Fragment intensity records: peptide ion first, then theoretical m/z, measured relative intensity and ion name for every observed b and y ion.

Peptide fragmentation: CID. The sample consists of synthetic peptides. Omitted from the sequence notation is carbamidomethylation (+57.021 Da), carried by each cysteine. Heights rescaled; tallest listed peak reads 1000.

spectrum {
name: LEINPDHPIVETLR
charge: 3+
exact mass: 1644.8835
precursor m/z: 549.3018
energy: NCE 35
Product m/z        Int.         Ion
   175.1190          20          y1
   288.2030          40          y2
   309.1845          20        y5²⁺
   389.2507          40          y3
   410.2034         280        b7²⁺
   414.2529        1000        y7²⁺
   458.7298         220        b8²⁺
   470.2609          10          b4
   482.7823          20        y8²⁺
   515.2719         180        b9²⁺
   518.2933         120          y4
   540.2958          50        y9²⁺
   564.8060         150       b10²⁺
   567.3137          20          b5
   588.8222          10       y10²⁺
   617.3617         170          y5
   629.3273          70       b11²⁺
   645.8437          10       y11²⁺
   679.8512          70       b12²⁺
   702.3857          20       y12²⁺
   730.4457          90          y6
   736.3932          30       b13²⁺
   819.3995         480          b7
   827.4985         580          y7
  1029.5364          20          b9
}

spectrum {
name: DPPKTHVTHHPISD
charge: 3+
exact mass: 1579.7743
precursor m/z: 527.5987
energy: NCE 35
Product m/z        Int.         Ion
   221.0768         333          y2
   431.2137         333          y4
   438.7323         333        b8²⁺
   521.7569         111        y9²⁺
   575.7913         222       b10²⁺
   624.3176         222       b11²⁺
   680.8597         444       b12²⁺
   684.8546        1000       y12²⁺
}

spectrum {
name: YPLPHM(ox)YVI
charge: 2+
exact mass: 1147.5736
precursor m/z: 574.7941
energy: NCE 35
Product m/z        Int.         Ion
   231.1703          30          y2
   261.1234          40          b2
   374.2074          50          b3
   378.1809          50        b6²⁺
   444.7360          60        y7²⁺
   459.7126         250        b7²⁺
   493.2624          90        y8²⁺
   509.2468        1000        b8²⁺
   541.2690          20          y4
   608.3191          40          b5
   755.3545          60          b6
   775.3807         100          y6
   888.4648          50          y7
   918.4178          90          b7
  1017.4863          90          b8
}

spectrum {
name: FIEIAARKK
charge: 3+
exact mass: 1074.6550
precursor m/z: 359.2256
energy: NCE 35
Product m/z        Int.         Ion
   147.1128          20          y1
   261.1598         160          b2
   343.7372          70        y6²⁺
   390.2024          80          b3
   408.2585        1000        y7²⁺
   465.2820         170        b8²⁺
   502.3460          20          y4
   573.3831          10          y5
}

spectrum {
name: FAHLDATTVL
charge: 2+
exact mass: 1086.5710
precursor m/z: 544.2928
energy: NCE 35
Product m/z        Int.         Ion
   231.1703          69          y2
   332.2180          14          y3
   356.1717          14          b3
   429.2112          69        b8²⁺
   433.2657          28          y4
   469.2558          28          b4
   478.7455        1000        b9²⁺
   504.3028          28          y5
   584.2827          14          b5
   655.3198          42          b6
   756.3675          69          b7
   857.4152         264          b8
   956.4836         181          b9
}

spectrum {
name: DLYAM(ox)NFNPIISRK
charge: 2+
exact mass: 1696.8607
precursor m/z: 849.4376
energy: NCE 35
Product m/z        Int.         Ion
   303.2139          40          y2
   390.2459         350          y3
   392.1816         140          b3
   463.2187          90          b4
   487.7927          10        y8²⁺
   503.3300         240          y4
   544.8142          30        y9²⁺
   610.2542          60          b5
   616.4141          50          y5
   618.3319         110       y10²⁺
   653.8505         280       y11²⁺
   713.4669         780          y6
   724.2971          70          b6
   735.3821         400       y12²⁺
   776.3848          20       b13²⁺
   791.9241        1000       y13²⁺
   827.5098         570          y7
   871.3655         110          b7
   974.5782         240          y8
   985.4084         120          b8
  1082.4612          20          b9
  1088.6211         390          y9
  1195.5452         100         b10
  1235.6565         210         y10
  1306.6936         120         y11
  1308.6293         100         b11
  1469.7570          30         y12
  1551.7625          30         b13
}

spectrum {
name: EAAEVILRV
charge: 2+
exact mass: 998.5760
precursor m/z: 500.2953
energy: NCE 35
Product m/z        Int.         Ion
   201.0870          80          b2
   272.1241          20          b3
   274.1874         190          y2
   300.2156          40        y5²⁺
   364.7369          20        y6²⁺
   387.2714         260          y3
   400.2554          30        y7²⁺
   401.1667         280          b4
   435.7740          20        y8²⁺
   441.7558        1000        b8²⁺
   599.4239         240          y5
   613.3192          40          b6
   726.4033          40          b7
   728.4665          50          y6
   799.5036          50          y7
   882.5043          60          b8
}

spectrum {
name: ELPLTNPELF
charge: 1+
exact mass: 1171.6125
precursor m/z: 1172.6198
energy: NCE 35
Product m/z        Int.         Ion
   340.1867          20          b3
   408.2129          50          y3
   453.2708          10          b4
   505.2657         260          y4
   554.3184          30          b5
   619.3086         100          y5
   668.3614         180          b6
   720.3563          60          y6
   765.4141         170          b7
   894.4567         110          b8
   930.4931        1000          y8
  1007.5408         600          b9
}

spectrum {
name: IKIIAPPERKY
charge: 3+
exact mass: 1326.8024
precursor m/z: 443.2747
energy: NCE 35
Product m/z        Int.         Ion
   233.6423          10        y3²⁺
   242.1863         100          b2
   270.1994          20        b5²⁺
   298.1635          20        y4²⁺
   355.2704          40          b3
   395.2163         260        y6²⁺
   430.7349         130        y7²⁺
   487.2769         160        y8²⁺
   539.3915          30          b5
   543.8190        1000        y9²⁺
   607.8664         120       y10²⁺
   692.3726          50          y5
   789.4254          60          y6
   860.4625          30          y7
}

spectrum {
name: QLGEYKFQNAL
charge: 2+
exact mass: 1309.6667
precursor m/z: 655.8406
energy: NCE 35
Product m/z        Int.         Ion
   242.1499         111          b2
   299.1714          56          b3
   317.1819         111          y3
   360.1898         222        b6²⁺
   428.2140         167          b4
   445.2405          56          y4
   554.7747         111        b9²⁺
   590.2933        1000       b10²⁺
   591.2773         444          b5
   592.3090         389          y5
   719.3723         167          b6
   720.4039         389          y6
   866.4407         278          b7
   883.4672         611          y7
   994.4993         222          b8
  1069.5312         722          y9
}

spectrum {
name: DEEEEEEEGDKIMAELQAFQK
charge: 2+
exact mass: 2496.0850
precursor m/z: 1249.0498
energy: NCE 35
Product m/z        Int.         Ion
   422.2398          95          y3
   493.2769         167          y4
   503.1620          48          b4
   621.3355         119          y5
   632.2046          95          b5
   653.8630          48       y11²⁺
   660.2415          48       b11²⁺
   716.7836          24       b12²⁺
   734.4196         333          y6
   761.2472          95          b6
   804.4085          24       y14²⁺
   817.8223          24       b14²⁺
   863.4622         286          y7
   868.9298          48       y15²⁺
   882.3436          24       b15²⁺
   890.2898         119          b7
   933.4511         238       y16²⁺
   934.4993         428          y8
   938.8857          48       b16²⁺
   997.9724         143       y17²⁺
  1002.9150          71       b17²⁺
  1019.3324         214          b8
  1038.4335          95       b18²⁺
  1062.4937         214       y18²⁺
  1065.5398         881          y9
  1076.3539         143          b9
  1111.9678          48       b19²⁺
  1127.0150         238       y19²⁺
  1175.9971          71       b20²⁺
  1178.6238         548         y10
  1191.3807        1000         b10
  1306.7188         619         y11
  1319.4757          71         b11
  1421.7457         190         y12
  1432.5598         524         b12
  1478.7672         619         y13
  1563.6003         286         b13
  1607.8098         357         y14
  1634.6375         143         b14
  1736.8524         238         y15
  1763.6801         214         b15
  1865.8949          71         y16
  1876.7640         119         b16
  1994.9375          24         y17
}